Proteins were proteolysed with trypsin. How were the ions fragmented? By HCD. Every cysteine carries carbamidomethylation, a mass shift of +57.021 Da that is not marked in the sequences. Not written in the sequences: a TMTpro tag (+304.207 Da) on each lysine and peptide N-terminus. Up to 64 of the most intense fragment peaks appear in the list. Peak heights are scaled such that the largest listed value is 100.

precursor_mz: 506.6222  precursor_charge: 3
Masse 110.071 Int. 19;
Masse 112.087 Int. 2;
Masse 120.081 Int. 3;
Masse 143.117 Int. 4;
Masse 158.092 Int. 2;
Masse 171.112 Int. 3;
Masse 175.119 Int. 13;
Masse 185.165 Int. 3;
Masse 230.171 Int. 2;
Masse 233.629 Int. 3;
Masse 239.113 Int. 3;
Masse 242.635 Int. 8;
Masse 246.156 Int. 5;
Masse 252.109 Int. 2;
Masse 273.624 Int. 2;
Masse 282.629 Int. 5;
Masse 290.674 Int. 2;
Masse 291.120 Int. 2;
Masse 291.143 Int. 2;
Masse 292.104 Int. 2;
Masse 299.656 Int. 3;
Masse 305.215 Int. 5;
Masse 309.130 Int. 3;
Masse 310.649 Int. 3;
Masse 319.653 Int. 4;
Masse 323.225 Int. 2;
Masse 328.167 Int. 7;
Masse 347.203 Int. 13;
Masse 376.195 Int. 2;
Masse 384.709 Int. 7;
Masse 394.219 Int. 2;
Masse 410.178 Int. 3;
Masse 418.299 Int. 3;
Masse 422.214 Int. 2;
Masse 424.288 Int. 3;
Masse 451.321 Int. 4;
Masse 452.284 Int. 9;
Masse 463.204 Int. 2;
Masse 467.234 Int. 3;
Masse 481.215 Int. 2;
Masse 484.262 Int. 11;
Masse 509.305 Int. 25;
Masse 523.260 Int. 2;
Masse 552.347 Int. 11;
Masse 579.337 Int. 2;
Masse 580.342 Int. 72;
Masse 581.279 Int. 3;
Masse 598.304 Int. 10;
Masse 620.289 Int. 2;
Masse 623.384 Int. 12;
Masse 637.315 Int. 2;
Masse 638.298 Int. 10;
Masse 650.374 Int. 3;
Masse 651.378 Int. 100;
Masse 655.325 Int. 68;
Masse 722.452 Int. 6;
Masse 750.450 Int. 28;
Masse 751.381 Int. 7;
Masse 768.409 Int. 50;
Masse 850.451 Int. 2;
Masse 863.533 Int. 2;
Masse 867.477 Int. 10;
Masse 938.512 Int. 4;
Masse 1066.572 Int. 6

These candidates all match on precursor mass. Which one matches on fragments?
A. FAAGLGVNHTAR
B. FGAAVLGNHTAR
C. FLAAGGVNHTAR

Choice B (FGAAVLGNHTAR). The number of matched b and y ions is 11 for A, 20 for B and 9 for C.

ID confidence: very strong, 99%
Interpreted peaks:
imm(H)	110.071
imm(R-17)	112.087
imm(F)	120.081
internal AV-28	143.117
y1-17	158.092
internal AV	171.112
y1	175.119
y4-18^2+	233.629
internal HT	239.113
y4^2+	242.635
y2	246.156
internal NH	252.109
y5-17^2+	291.143
y5^2+	299.656
cleaved tag	305.215
internal GNH	309.130
y6-17^2+	319.653
y6^2+	328.167
y3	347.203
y7-17^2+	376.195
y7^2+	384.709
internal GNHT	410.178
internal LGNH	422.214
a1	424.288
b1	452.284
y4-17	467.234
y4	484.262
b2	509.305
a3	552.347
b3	580.342
y5-17	581.279
y5	598.304
a4	623.384
y6-18	637.315
y6-17	638.298
b4	651.378
y6	655.325
a5	722.452
b5	750.450
y7-17	751.381
y7	768.409
y8-17	850.451
b6	863.533
y8	867.477
y9	938.512
y11	1066.572